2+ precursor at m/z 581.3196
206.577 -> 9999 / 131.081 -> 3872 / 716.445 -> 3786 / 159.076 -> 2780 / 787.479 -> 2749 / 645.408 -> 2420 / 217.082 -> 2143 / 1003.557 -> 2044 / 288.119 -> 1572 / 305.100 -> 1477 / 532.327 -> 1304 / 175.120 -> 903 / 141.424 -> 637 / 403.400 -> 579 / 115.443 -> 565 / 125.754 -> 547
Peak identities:
y(1)	175.12
y(4)	532.33
y(5)	645.41
y(6)	716.45
y(7)	787.48
y(9)	1003.56
b(2)	159.08
a(2)	131.08
int. SE	217.08
int. ASE	288.12
Ranking:
1. SASEAAIMILR: secure
PTMs: none
Precursor mass error: +2.0 ppm
Matched intensity: 63%
Bonds covered: 6 of 10
Species: Pyrococcus furiosus
Observed mass: 1160.625 Da

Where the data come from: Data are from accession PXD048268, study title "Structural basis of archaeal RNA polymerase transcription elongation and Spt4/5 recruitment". Species sampled: Pyrococcus furiosus. The sample: material: His-tag affinity eluate from cell lysate; genotype: His-tagged rpoD (RNA polymerase subunit D); treatment: pulldown bait: His-tagged RNA polymerase; time: 12 hours growth; medium: half-strength SME with yeast extract, peptone, pyruvate; setting: 95 °C, anaerobic. Protein digestion was performed with trypsin. MS used: Q Exactive HF.